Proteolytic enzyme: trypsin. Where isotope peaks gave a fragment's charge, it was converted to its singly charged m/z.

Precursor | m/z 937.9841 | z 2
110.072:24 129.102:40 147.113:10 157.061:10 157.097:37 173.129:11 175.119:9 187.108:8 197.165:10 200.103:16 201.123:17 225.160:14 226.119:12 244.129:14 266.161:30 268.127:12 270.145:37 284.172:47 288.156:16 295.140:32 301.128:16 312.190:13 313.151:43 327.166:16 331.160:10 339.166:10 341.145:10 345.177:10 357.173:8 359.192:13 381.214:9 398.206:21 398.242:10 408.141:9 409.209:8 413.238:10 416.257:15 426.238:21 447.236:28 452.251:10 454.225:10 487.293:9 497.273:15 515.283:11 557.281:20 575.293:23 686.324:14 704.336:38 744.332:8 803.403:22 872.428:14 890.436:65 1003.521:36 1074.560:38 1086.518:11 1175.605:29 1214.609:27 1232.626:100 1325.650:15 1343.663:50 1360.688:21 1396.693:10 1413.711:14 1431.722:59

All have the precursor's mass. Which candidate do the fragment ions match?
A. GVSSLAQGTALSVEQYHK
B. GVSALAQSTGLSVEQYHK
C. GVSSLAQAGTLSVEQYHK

Candidate A, GVSSLAQGTALSVEQYHK. Counting the matched b and y ions gives 17 for A, 10 for B and 15 for C.

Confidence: secure, 99%
Peak identities: 110.072 = Imm-H, 129.102 = a2, 147.113 = y1, 157.097 = b2, 173.129 = internal SL-CO, 187.108 = internal VS, 200.103 = internal AQ, 201.123 = internal SL, 226.119 = b3-H2O, 244.129 = b3, 266.161 = y2-H2O, 270.145 = internal SSL-H2O, 284.172 = y2, 288.156 = internal SSL, 301.128 = internal YH, 313.151 = b4-H2O, 331.160 = b4, 359.192 = internal SSLA, 426.238 = b5-H2O, 447.236 = y3, 497.273 = b6-H2O, 515.283 = b6, 557.281 = y4-H2O, 575.293 = y4, 686.324 = y5-H2O, 704.336 = y5, 803.403 = y6, 872.428 = y7-H2O, 890.436 = y7, 1003.521 = y8, 1074.560 = y9, 1175.605 = y10, 1214.609 = y11-H2O, 1232.626 = y11, 1343.663 = y12-NH3, 1360.688 = y12, 1413.711 = y13-H2O, 1431.722 = y13